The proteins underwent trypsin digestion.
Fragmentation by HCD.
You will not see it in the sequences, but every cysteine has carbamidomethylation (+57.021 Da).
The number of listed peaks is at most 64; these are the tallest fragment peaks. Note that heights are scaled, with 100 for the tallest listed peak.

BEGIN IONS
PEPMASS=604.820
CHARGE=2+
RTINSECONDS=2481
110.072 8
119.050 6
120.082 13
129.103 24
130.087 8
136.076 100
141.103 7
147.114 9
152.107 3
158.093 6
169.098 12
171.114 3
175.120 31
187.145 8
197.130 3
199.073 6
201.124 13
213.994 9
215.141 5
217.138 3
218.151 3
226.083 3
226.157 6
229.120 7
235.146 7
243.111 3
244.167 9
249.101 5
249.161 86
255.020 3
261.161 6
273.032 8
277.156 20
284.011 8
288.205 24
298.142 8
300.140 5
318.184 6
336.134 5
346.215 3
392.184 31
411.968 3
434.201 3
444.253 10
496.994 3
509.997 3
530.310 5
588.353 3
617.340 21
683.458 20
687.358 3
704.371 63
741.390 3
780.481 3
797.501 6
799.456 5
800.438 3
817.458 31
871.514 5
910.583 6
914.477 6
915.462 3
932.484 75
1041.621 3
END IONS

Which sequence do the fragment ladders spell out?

The uncharged mass of the precursor at m/z 604.820 (2+) is 1207.625 Da.

Take water plus a proton (19.018) as the start and read the y series from the C-terminus:
y1 175.120: +156.102 = R
y2 288.205: +113.085 = L/I
y4 530.310: +242.105 = possibly N + Q
y5 617.340: +87.030 = S
y6 704.371: +87.031 = S
y7 817.458: +113.087 = L/I
y8 932.484: +115.026 = D
From the end of the y ladder to the whole peptide (MH+): 276.15 = possibly L/I + Y

b ions in order from the N-terminus, measured from a proton (1.007):
b2 277.156: +276.149 = possibly L/I + Y
b3 392.184: +115.028 = D

What the steps support is {276.149}DLSS{242.105}LR; they leave the rest open. I and L are not distinguished.

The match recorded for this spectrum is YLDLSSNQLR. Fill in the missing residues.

276.149 Da is YL, whose residues add up to 276.147.
242.105 Da is NQ, whose residues add up to 242.102.
The whole peptide comes to 1207.620 Da, against 1207.625 measured.

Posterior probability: 99%
Fragment annotation: Y immonium (136.076) | y1-NH3 (158.093) | y1 (175.120) | internal-LS (201.124) | internal-LD (229.120) | internal-NQ (243.111) | a2 (249.161) | b2 (277.156) | y2 (288.205) | b3 (392.184) | y4 (530.310) | y5 (617.340) | y6 (704.371) | y7-NH3 (800.438) | y7 (817.458) | y8-H2O (914.477) | y8-NH3 (915.462) | y8 (932.484)